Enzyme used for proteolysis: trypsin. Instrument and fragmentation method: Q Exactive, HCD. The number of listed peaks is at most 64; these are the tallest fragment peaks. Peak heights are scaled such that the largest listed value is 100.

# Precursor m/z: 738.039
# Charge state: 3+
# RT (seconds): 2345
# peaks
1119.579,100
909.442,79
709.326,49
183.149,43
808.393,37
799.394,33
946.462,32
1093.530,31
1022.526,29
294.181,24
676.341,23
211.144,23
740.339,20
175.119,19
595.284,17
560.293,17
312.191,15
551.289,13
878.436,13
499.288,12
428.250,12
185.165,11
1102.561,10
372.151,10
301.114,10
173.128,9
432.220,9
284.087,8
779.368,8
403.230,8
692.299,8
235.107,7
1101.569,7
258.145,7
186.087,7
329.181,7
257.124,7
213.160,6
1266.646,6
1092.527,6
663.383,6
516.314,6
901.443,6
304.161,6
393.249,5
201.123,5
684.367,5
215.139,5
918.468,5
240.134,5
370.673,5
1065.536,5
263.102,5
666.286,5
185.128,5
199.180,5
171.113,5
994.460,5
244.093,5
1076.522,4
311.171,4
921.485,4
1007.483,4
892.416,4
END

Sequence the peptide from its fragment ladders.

Precursor (3+) at m/z 738.039: neutral mass 2211.095 Da.

Reading from the C-terminal end, the y series starts at water plus a proton (19.018):
y1 175.119: +156.101 = R
y2 304.161: +129.042 = E
y3 432.220: +128.059 = Q
y4 595.284: +163.064 = Y
y5 709.326: +114.042 = N
y6 808.393: +99.067 = V
y7 909.442: +101.049 = T
y8 1022.526: +113.084 = L/I
y9 1119.579: +97.053 = P
y10 1266.646: +147.067 = F
MH+ exceeds the last y ion by 945.46, corresponding to residues not identified by this step

For the b series, read from the N-terminus and start from a proton (1.007):
b2 258.145: +257.138 = a gap (could be E + K, or R + T, in either order)
b3 329.181: +71.036 = A
b4 428.250: +99.069 = V
b5 499.288: +71.038 = A
b7 684.367: +185.079 = a gap (could be A + N, or G + Q, in either order)
b8 799.394: +115.027 = D
b9 946.462: +147.068 = F
b10 1093.530: +147.068 = F

Result: (257.138 Da)AVA(185.079 Da)DFFPLTVNYQER, incomplete where a mass is shown. L stands for leucine or isoleucine, which have the same mass.

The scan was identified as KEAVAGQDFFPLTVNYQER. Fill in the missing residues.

The gap of 257.138 is KE, calculated 257.138.
The gap of 185.079 is GQ, calculated 185.080.
Its calculated mass is 2211.096 Da, and the precursor gives 2211.095.

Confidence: very strong
Peaks accounted for: internal AV 171.113, internal TV-CO 173.128, y1 175.119, internal PL-CO 183.149, internal GQ 186.087, internal TV 201.123, internal PL 211.144, internal LT 215.139, internal DF-CO 235.107, b2-H2O 240.134, internal QD 244.093, internal AGQ 257.124, b2 258.145, internal DF 263.102, internal PLT-H2O 294.181, internal GQD 301.114, y2 304.161, b3-H2O 311.171, internal PLT 312.191, b3 329.181, internal AGQD 372.151, b4 428.250, y3 432.220, b5 499.288, y9-H2O++ 551.289, y9++ 560.293, y4 595.284, b7 684.367, y5-NH3 692.299, y5 709.326, b8 799.394, y6 808.393, y7-NH3 892.416, y7 909.442, a9 918.468, b9 946.462, y8 1022.526, a10 1065.536, b10 1093.530, y9-H2O 1101.569, y9-NH3 1102.561, y9 1119.579, y10 1266.646